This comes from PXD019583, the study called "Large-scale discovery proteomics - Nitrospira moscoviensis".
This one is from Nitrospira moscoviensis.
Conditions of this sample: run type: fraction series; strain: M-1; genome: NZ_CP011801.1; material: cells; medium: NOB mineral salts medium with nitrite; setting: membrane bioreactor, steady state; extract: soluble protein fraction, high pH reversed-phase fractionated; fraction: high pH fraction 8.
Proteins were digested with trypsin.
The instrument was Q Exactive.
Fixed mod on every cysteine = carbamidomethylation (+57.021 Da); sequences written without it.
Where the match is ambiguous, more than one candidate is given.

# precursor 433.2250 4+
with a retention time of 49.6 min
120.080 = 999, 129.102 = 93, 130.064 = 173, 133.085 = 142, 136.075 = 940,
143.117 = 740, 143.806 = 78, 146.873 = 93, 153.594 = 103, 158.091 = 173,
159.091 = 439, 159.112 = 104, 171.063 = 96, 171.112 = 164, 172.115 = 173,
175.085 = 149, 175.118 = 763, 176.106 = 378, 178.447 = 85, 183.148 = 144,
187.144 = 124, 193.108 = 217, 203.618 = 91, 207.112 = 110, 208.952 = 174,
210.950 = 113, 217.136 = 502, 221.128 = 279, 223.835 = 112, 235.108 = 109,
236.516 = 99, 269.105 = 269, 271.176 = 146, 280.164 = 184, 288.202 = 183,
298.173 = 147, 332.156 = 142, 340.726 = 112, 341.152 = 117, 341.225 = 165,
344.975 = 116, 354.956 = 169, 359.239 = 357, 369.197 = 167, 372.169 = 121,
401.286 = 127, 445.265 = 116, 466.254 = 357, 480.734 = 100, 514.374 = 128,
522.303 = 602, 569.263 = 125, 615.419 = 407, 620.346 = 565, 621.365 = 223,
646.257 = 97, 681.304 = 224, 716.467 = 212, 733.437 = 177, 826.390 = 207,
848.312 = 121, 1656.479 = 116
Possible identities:
- AYHHTAPISMVYALR 0.99
Elemental formula: C79H120N22O20S
Calculated mass: 1728.8770 Da
Explained intensity: 33%
Cleavages seen: 8 of 14
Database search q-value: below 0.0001
Source protein: Purine catabolism protein PucG (pucG, A0A0K2G960)
Position in protein: 244-258
Protein's organism: Nitrospira moscoviensis
Assignments:
120.080 = 999 <unassigned>, 129.102 = 93 <unassigned>, 130.064 = 173 <unassigned>, 133.085 = 142 <unassigned>, 136.075 = 940 <Imm-Y>,
143.117 = 740 <unassigned>, 143.806 = 78 <unassigned>, 146.873 = 93 <unassigned>, 153.594 = 103 <unassigned>, 158.091 = 173 <y1-NH3>,
159.091 = 439 <unassigned>, 159.112 = 104 <unassigned>, 171.063 = 96 <unassigned>, 171.112 = 164 <unassigned>, 172.115 = 173 <unassigned>,
175.085 = 149 <unassigned>, 175.118 = 763 <y1>, 176.106 = 378 <unassigned>, 178.447 = 85 <unassigned>, 183.148 = 144 <unassigned>,
187.144 = 124 <unassigned>, 193.108 = 217 <unassigned>, 203.618 = 91 <unassigned>, 207.112 = 110 <a2>, 208.952 = 174 <unassigned>,
210.950 = 113 <unassigned>, 217.136 = 502 <unassigned>, 221.128 = 279 <unassigned>, 223.835 = 112 <unassigned>, 235.108 = 109 <b2>,
236.516 = 99 <unassigned>, 269.105 = 269 <unassigned>, 271.176 = 146 <y2-NH3>, 280.164 = 184 <internal PIS-H2O>, 288.202 = 183 <y2>,
298.173 = 147 <internal PIS>, 332.156 = 142 <b6-H2O^2>, 340.726 = 112 <unassigned>, 341.152 = 117 <unassigned>, 341.225 = 165 <y3-H2O>,
344.975 = 116 <unassigned>, 354.956 = 169 <unassigned>, 359.239 = 357 <y3>, 369.197 = 167 <unassigned>, 372.169 = 121 <b3>,
401.286 = 127 <unassigned>, 445.265 = 116 <unassigned>, 466.254 = 357 <unassigned>, 480.734 = 100 <b9-H2O^2>, 514.374 = 128 <unassigned>,
522.303 = 602 <y4>, 569.263 = 125 <unassigned>, 615.419 = 407 <unassigned>, 620.346 = 565 <unassigned>, 621.365 = 223 <y5>,
646.257 = 97 <unassigned>, 681.304 = 224 <b6>, 716.467 = 212 <unassigned>, 733.437 = 177 <unassigned>, 826.390 = 207 <unassigned>,
848.312 = 121 <unassigned>, 1656.479 = 116 <unassigned>